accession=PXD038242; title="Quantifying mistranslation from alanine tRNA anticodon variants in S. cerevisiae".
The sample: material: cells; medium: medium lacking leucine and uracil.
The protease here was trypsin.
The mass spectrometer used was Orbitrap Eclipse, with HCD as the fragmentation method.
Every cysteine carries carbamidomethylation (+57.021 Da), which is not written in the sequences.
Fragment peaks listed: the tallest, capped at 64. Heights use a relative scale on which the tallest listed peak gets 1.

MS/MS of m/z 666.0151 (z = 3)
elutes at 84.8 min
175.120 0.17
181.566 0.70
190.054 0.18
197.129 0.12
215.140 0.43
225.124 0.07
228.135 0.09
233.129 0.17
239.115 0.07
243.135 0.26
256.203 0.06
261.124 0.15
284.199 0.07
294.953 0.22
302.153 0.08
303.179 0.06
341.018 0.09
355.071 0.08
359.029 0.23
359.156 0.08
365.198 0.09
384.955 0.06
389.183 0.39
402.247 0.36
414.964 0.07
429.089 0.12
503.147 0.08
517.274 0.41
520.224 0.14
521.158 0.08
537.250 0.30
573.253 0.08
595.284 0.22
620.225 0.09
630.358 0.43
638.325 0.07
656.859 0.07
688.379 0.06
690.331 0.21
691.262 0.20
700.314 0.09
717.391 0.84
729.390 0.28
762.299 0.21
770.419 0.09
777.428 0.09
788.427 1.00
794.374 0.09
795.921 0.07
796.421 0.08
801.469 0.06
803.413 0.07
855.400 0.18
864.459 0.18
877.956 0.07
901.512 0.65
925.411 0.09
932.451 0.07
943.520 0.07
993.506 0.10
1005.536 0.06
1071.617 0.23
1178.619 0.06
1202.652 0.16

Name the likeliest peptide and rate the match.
{"ELYPYQMK[+42.0106]LASLDNLR": "99%"}

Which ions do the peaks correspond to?
175.12 y1
402.25 y3
517.27 y4
630.36 y5
717.39 y6
788.43 y7
901.51 y8
1071.62 y9
1202.65 y10
795.92 y13^2
243.14 b2
794.37 b6
925.41 b7
770.42 y7-H2O
656.86 y11-H2O^2
225.12 b2-H2O
215.14 a2
228.14 NL internal
233.13 YP-CO internal
256.20 K[+42.0106]L-CO internal
261.12 YP internal
284.20 K[+42.0106]L internal
302.15 MK[+42.0106] internal
389.18 PYQ internal
520.22 PYQM internal
690.33 PYQMK[+42.0106] internal
803.41 PYQMK[+42.0106]L internal
796.42 y13^2 iso1

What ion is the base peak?
The signal at m/z 788.427 corresponds to y7, namely the last 7 residues (ASLDNLR), charge 1+.

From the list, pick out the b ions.
b2, b6 and b7.

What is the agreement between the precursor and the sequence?
That is an error of +5.0 ppm, since the calculated m/z is 666.0118.